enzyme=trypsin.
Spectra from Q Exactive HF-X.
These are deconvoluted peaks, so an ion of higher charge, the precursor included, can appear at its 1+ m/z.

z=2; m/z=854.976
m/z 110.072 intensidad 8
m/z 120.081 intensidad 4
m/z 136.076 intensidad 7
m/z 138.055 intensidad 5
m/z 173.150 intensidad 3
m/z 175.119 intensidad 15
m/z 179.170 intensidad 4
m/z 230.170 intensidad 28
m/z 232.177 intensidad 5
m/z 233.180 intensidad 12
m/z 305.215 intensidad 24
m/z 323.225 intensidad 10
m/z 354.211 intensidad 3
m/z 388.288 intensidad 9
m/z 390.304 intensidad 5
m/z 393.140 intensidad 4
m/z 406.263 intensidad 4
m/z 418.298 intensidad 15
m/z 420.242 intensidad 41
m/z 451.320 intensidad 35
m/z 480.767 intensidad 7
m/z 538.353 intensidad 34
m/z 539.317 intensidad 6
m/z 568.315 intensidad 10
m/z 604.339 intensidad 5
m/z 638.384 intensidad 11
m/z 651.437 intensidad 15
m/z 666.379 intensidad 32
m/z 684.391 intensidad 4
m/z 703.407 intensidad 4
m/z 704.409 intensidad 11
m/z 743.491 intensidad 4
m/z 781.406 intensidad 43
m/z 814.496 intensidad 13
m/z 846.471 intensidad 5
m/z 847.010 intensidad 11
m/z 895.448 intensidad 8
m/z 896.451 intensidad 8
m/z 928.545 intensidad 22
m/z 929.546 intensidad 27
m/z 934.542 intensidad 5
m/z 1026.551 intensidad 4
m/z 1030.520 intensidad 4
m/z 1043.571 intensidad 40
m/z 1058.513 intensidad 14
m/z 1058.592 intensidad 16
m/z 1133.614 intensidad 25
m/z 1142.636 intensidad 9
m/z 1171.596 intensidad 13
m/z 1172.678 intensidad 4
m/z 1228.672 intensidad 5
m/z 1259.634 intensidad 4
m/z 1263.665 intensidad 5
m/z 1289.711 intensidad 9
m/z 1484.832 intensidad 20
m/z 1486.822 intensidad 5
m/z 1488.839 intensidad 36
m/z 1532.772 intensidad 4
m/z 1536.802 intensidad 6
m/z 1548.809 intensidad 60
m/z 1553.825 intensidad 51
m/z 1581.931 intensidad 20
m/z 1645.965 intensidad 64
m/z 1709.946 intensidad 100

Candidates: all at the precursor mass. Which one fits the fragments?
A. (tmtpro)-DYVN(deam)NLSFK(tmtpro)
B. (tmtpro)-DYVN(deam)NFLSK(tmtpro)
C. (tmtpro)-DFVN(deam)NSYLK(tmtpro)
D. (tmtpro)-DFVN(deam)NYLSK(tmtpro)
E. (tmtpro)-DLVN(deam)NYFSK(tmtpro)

Candidate D: (tmtpro)-DFVN(deam)NYLSK(tmtpro).

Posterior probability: 0.99
Interpreted peaks:
imm(F)	120.081
imm(Y)	136.076
cleaved tag	305.215
internal N(deam)NY	393.140
b1	420.242
y1	451.320
y2	538.353
a2	539.317
a3	638.384
y3	651.437
b3	666.379
b4	781.406
y4	814.496
b5	895.448
b5 isotope	896.451
y5	928.545
y6-NH3	1026.551
a6	1030.520
y6	1043.571
b6	1058.513
y7	1142.636
b7	1171.596
y8	1289.711